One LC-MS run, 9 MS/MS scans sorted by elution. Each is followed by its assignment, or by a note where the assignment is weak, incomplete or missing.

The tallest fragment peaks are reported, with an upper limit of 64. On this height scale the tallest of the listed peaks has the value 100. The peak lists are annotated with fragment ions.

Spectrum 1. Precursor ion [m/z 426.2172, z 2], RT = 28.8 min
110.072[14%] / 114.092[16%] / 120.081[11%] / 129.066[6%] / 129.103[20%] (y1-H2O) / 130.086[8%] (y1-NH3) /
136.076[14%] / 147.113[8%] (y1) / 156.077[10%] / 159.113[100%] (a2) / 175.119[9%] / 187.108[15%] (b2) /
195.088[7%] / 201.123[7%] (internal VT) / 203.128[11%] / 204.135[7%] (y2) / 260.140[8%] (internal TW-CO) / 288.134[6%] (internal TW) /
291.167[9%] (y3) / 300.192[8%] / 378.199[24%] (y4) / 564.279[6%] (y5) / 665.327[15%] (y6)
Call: SVTWSSGK (very strong, 99%)
Modifications: none
Bonds covered: 6 of 7
Taxon: Equus caballus

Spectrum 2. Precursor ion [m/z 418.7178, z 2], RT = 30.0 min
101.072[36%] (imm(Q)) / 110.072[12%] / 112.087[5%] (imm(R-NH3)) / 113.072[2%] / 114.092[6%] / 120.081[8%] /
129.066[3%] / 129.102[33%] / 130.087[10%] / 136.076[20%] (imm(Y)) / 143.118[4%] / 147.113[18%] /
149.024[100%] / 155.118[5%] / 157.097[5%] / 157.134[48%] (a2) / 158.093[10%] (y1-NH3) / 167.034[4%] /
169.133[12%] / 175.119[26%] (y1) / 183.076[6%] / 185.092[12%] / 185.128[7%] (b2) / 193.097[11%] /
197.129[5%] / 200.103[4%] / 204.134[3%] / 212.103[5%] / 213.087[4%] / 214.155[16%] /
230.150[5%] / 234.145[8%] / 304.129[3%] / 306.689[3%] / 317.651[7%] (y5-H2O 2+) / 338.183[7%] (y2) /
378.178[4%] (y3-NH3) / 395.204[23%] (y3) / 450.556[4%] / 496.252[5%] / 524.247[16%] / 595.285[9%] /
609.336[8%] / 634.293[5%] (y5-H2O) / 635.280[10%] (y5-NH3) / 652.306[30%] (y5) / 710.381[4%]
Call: LAEQGYR (strong, 85%) / LAQEGYR (very weak, 10%)
Modifications: none
Bonds covered: 4 of 6
Taxon: Equus caballus

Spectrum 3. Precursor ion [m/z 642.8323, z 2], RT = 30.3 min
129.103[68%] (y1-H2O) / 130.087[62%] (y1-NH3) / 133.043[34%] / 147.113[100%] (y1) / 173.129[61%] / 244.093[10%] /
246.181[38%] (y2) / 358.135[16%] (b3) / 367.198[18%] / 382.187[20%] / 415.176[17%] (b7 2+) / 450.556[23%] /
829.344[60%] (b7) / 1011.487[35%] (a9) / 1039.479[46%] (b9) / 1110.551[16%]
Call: [Carbamidomethyl]-DGQERDAPIVK (weak, 40%)

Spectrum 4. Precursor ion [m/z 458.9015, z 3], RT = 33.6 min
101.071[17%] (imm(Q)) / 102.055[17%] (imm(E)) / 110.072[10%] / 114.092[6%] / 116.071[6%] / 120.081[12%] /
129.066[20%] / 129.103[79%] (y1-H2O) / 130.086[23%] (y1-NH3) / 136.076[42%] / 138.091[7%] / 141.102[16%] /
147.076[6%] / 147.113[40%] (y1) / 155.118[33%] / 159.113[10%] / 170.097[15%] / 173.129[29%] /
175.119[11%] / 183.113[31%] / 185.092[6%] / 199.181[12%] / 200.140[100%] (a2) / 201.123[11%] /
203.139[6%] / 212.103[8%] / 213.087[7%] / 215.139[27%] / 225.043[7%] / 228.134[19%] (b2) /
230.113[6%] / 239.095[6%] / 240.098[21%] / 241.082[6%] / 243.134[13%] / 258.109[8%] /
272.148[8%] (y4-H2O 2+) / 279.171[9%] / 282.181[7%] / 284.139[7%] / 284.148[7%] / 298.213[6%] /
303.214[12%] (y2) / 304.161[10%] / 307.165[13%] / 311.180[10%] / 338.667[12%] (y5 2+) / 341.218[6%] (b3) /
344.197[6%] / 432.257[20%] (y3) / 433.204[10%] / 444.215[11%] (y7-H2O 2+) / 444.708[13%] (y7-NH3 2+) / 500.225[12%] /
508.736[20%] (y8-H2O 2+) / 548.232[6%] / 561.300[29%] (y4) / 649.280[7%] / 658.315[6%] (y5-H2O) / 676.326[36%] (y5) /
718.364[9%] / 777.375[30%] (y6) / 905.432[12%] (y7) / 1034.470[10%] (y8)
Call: NLIEQTN[Deamidated]EERK (very strong, 99%)
Modifications: deamidation on N7
Bonds covered: 9 of 10
Taxon: Equus caballus

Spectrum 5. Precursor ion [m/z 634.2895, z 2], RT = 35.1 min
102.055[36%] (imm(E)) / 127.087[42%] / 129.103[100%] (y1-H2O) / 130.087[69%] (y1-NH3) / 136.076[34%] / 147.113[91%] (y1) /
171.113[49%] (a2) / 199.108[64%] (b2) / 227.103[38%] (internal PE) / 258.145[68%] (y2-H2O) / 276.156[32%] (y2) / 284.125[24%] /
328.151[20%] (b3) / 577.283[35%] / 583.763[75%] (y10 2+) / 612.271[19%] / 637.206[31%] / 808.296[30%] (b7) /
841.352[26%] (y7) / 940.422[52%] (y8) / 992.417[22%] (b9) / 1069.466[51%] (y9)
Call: TPEVDDEALEK with a sodium ion in place of a proton (+21.982 Da); the site is not settled (strong, 90%)
Taxon: Bos taurus

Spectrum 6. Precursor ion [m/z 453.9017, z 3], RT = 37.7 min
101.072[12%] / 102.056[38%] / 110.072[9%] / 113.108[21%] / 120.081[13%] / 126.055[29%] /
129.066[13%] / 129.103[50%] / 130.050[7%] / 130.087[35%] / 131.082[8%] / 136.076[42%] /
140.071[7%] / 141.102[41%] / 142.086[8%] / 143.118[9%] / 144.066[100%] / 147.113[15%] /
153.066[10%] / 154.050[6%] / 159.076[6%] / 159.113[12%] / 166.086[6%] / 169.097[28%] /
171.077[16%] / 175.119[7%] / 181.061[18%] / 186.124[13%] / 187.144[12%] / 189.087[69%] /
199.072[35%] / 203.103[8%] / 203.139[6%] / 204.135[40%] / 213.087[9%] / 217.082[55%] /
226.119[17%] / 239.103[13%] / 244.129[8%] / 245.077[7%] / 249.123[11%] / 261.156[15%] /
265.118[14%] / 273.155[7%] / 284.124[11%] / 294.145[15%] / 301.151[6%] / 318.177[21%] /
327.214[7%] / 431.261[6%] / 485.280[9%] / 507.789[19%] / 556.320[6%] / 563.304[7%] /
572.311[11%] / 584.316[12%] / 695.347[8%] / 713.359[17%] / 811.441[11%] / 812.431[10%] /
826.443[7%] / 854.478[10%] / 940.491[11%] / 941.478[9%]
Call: unknown

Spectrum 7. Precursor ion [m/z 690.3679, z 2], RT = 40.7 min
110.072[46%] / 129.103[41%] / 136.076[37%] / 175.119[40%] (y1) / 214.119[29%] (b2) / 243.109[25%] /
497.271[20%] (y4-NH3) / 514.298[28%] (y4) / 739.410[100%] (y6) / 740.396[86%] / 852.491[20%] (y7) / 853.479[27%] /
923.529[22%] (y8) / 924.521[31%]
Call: VNN[Deamidated]QALPQPIER (weak, 60%) / VNNQALPQ[Deamidated]PIER (very weak, 15%) / VNNQ[Deamidated]ALPQPIER (very weak, 15%)

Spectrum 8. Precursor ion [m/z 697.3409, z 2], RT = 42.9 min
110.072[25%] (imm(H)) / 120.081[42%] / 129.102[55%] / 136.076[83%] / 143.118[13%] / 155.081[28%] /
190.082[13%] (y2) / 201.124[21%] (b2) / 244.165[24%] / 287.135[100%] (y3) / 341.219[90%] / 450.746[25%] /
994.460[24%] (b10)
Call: LSHNELADGGIPGN (strong, 90%)
Modifications: none
Bonds covered: 4 of 13

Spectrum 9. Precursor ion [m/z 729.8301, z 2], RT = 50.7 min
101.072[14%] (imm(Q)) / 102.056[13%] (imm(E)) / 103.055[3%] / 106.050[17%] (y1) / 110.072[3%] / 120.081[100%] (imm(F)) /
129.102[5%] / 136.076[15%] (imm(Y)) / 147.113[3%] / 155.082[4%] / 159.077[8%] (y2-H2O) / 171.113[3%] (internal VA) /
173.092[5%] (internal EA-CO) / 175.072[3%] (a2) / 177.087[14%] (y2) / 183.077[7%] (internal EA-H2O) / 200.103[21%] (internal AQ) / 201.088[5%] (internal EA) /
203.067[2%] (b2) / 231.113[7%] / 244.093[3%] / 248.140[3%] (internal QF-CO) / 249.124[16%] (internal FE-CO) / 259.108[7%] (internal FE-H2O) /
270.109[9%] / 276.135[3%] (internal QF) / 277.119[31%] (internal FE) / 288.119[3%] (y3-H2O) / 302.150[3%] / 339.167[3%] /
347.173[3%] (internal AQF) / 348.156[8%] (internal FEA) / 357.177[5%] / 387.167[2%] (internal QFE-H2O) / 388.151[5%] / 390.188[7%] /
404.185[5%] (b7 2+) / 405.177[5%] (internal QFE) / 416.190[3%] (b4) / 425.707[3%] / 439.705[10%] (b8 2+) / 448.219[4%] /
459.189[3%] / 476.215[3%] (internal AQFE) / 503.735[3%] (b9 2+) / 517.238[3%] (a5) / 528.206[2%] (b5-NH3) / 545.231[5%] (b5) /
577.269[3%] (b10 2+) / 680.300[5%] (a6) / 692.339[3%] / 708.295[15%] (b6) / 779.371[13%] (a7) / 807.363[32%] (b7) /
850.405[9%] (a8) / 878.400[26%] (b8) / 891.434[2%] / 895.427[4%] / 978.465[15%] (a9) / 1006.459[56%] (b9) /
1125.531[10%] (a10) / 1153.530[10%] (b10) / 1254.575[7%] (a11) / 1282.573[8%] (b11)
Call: DSGREYVAQFEAS (very strong, 99%)
Modifications: none
Bonds covered: 10 of 12
Taxon: Equus caballus

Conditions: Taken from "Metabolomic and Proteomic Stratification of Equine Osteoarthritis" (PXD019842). Derived from Equus caballus. The proteins were cleaved with trypsin. Instrument for these spectra: Q Exactive.